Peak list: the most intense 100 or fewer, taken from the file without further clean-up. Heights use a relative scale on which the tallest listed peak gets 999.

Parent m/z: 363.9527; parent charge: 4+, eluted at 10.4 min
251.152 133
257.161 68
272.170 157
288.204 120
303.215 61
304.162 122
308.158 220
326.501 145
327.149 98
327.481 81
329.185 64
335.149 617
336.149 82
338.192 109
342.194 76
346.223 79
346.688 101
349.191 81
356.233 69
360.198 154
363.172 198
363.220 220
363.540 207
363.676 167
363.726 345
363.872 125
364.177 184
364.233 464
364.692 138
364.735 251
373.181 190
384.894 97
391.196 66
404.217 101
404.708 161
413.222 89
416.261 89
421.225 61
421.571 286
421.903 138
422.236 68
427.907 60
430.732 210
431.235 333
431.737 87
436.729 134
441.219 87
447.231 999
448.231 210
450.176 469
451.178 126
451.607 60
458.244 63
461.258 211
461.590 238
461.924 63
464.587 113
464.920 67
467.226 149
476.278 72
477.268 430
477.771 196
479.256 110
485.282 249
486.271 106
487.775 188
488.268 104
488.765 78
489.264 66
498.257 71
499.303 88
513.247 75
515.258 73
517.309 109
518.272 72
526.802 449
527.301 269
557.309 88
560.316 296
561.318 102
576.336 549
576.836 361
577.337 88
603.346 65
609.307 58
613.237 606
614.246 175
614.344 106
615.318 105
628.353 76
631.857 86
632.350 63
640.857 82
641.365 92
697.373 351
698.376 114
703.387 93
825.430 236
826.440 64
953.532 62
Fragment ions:
  349.191 y6²⁺
  360.198 y3
  404.217 y7-H2O²⁺
  404.708 y7-NH3²⁺
  413.222 y7²⁺
  447.231 y4
  448.231 y4+i
  461.258 y12³⁺
  461.590 y12³⁺+i
  461.924 y12³⁺+2i
  477.268 y8²⁺
  477.771 y8²⁺+i
  526.802 y9²⁺
  527.301 y9²⁺+i
  560.316 y5
  561.318 y5+i
  576.336 y10²⁺
  576.836 y10²⁺+i
  577.337 y10²⁺+2i
  631.857 y11-H2O²⁺
  632.350 y11-NH3²⁺
  640.857 y11²⁺
  641.365 y11²⁺+i
  697.373 y6
  698.376 y6+i
  825.430 y7
  826.440 y7+i
  953.532 y8
Top candidate: ATEVVKQHISANR
Assignment confidence: 0.99
Other possibilities: n/a
Modified residues: none | Chemical formula: C61H105N21O20 | Calculated mass: 1451.7845 Da | Precursor error: -1.9 ppm | Explained intensity: 37% | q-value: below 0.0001 | Observed mass: 1451.782 Da

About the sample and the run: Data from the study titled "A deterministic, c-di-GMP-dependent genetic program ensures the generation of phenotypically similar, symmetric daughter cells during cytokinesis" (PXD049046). Source organism: Myxococcus xanthus. Conditions of this sample: material: cells; treatment: biotin 100 µM and cephalexin 35 µg/ml; time: 4 h; medium: 1% CTT liquid medium; extract: streptavidin enrichment of biotinylated proteins, on-bead tryptic digest. The peptides come from proteins digested with trypsin. Instrument and fragmentation method: Orbitrap Exploris 480, HCD.